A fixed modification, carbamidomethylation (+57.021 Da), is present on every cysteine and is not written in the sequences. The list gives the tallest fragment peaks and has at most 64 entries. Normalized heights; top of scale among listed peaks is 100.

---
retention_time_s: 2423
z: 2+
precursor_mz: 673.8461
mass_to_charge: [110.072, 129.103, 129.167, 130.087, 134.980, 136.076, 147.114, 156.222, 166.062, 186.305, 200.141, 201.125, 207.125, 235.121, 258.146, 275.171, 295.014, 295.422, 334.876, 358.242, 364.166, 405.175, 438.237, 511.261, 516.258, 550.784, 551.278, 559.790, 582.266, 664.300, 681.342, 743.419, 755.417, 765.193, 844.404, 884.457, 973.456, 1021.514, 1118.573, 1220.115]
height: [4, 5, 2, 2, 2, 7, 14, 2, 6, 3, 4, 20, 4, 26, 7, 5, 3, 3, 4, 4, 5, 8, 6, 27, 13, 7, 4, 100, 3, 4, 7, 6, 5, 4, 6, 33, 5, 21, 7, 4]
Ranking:
- N[Deamidated]IPHEAFVYQK, secure
Modified residues: deamidation on N1; Elemental formula: C63H91N15O18; Calculated monoisotopic mass: 1345.6667 Da; Matched intensity: 79%
Peak assignments: {"y9^2+": 559.790, "y7": 884.457, "y8^2+": 511.261, "int(PH)": 235.121, "y8": 1021.514, "a2": 201.125, "y1": 147.114, "y9": 1118.573, "y9-18^2+": 550.784, "y2-17": 258.146, "imm. Y": 136.076, "int(PHEAFV)": 681.342, "y3": 438.237, "y1-18": 129.103, "y6": 755.417, "int(PHE)": 364.166, "y2": 275.171, "y9-17^2+": 551.278, "int(PH-28)": 207.125, "imm. H": 110.072, "y1-17": 130.087}

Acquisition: This sample is of Homo sapiens origin. Peptides were produced with trypsin as the protease. The data were collected using HCD fragmentation.